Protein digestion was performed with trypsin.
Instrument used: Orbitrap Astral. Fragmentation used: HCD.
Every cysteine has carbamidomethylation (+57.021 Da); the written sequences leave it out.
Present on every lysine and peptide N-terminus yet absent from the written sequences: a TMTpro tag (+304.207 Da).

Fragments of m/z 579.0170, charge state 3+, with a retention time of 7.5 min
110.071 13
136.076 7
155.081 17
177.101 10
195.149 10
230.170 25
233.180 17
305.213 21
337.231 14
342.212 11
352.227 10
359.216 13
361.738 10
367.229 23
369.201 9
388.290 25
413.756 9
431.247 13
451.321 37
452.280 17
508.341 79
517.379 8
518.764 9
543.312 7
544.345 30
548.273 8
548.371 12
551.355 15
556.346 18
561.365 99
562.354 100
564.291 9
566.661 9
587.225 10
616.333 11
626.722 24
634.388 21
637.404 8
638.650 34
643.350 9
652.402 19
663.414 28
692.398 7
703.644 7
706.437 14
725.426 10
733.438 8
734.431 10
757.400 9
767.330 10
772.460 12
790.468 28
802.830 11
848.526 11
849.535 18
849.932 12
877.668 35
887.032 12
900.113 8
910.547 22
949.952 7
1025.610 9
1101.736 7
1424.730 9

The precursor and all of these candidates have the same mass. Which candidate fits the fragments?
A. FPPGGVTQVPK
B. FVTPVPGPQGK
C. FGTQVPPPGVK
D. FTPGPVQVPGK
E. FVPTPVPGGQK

B, sequence FVTPVPGPQGK.

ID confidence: 99%
What each peak is: 508.341 [y2], 451.321 [y1], 790.468 [y5], 367.229 [y4^2], 634.388 [b3-H2O], 305.213 [cleaved tag], 652.402 [b3], 452.280 [b1], 551.355 [b2], 848.526 [b5], 733.438 [y4]